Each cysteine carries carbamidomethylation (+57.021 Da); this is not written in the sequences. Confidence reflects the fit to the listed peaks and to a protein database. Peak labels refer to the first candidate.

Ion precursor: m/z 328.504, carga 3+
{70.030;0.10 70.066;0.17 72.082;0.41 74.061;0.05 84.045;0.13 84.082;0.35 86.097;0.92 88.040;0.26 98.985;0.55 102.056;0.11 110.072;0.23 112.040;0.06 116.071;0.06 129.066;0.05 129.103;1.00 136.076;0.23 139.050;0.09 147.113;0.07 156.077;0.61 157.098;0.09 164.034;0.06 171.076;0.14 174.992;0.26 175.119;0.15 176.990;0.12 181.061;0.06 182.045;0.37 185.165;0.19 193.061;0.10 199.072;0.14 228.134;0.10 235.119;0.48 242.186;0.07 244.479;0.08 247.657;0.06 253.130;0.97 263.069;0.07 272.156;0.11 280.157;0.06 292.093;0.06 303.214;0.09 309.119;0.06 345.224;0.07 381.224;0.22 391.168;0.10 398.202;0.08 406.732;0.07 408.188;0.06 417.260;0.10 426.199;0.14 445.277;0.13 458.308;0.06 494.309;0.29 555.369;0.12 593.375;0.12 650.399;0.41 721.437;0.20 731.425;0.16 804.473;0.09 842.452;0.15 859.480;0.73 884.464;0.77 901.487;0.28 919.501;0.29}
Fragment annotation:
156.077  y1 +H
253.130  y2 +P
381.224  y3 +K
494.309  y4 +L
247.657  y4²⁺
593.375  y5 +V
650.399  y6 +G
721.437  y7 +A
263.069  b2 +DM[+15.9949]
235.119  y2-H2O
804.473  y8-CH4SO
199.072  b2-CH4SO
426.199  b5-CH4SO
88.040  a1
228.134  int AGV
70.066  imm P
72.082  imm V
84.082  imm K-NH3
86.097  imm L/I
110.072  imm H
Peptide matches:
* DM[+15.9949]AGVLKPH, 99%
Modifications: oxidation on M2; Calculated mass: 982.4906 Da; Explained intensity: 45%; Backbone bonds with an ion: 7 of 8; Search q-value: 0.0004; Protein's organism: Sordaria macrospora; Peptide ends: one end was not made by the enzyme; Order not fixed by the main ion series: D1-M2

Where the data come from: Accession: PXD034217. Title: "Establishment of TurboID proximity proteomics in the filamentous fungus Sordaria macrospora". Species of origin: Sordaria macrospora. Conditions of this sample: material: mycelium; medium: Sordaria Westergaard's medium with 50 nM biotin and 40 mg/L arginine; time: 4 days growth; treatment: biotin boost 10 µM, 30 min; extract: biotin affinity purification (Strep-Tactin). The protease here was trypsin. Acquired on Q Exactive HF. These are deconvoluted peaks, so an ion of higher charge, the precursor included, can appear at its 1+ m/z.